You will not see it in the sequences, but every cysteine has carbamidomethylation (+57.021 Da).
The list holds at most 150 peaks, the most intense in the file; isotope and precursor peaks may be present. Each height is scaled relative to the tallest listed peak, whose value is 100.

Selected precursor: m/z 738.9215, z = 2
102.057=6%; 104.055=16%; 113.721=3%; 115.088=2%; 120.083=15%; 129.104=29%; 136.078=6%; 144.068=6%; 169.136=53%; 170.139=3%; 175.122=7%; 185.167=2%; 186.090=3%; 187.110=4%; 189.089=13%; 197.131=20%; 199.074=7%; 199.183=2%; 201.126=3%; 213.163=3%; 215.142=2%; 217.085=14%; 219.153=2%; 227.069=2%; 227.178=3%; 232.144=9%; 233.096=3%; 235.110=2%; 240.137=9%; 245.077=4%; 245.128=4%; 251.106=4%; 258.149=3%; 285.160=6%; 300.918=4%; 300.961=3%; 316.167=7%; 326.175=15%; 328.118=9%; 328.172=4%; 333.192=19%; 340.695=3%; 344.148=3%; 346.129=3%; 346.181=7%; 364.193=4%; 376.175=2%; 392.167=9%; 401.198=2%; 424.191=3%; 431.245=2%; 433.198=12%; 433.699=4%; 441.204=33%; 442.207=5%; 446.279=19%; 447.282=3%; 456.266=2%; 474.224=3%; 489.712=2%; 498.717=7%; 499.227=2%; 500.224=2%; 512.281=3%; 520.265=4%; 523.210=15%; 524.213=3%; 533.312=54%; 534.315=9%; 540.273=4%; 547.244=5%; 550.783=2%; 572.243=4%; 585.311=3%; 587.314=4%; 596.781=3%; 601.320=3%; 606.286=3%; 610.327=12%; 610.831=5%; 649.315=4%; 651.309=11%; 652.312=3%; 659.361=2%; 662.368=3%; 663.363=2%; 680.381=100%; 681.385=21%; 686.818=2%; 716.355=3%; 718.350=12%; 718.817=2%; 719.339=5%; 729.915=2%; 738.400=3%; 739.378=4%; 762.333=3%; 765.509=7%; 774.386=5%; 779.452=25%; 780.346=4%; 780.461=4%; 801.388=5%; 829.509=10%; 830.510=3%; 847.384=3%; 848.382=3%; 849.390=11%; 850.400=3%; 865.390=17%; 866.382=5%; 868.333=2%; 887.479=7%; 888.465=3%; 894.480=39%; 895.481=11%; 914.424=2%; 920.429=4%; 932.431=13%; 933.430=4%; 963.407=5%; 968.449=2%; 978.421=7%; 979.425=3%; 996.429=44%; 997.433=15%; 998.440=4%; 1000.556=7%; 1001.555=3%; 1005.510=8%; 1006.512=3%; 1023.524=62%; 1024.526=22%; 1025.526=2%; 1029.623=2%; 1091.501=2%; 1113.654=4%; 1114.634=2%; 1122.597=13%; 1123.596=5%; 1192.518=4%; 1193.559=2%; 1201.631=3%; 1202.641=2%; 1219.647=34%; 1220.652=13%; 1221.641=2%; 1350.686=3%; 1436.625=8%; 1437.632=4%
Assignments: imm. F = 120.083; y1-H2O = 129.104; imm. Y = 136.078; b2-H2O = 233.096; b2 = 251.106; b3-H2O = 346.181; b3 = 364.193; y3 = 431.245; y5 = 659.361; prec-H2O++ = 729.915; y6 = 774.386; y7 = 887.479; y8 = 1000.556; y8 M+1 = 1001.555; y9 = 1113.654
Top candidate: YSILLLDIDHFK 0.90
Modified residues: none; Molecular formula: C71H109N15O19; Monoisotopic mass: 1475.8024 Da; Share of listed intensity explained: 8%; Bond coverage: 7 of 11; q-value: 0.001; Neutral mass: 1475.828 Da

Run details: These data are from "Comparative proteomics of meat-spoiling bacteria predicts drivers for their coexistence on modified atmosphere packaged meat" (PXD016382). The sample: material: bacterial cells; medium: meat simulation medium; time: exponential growth phase. Cleavage enzyme: trypsin. The instrument was Q Exactive HF-X, and the fragmentation method was HCD.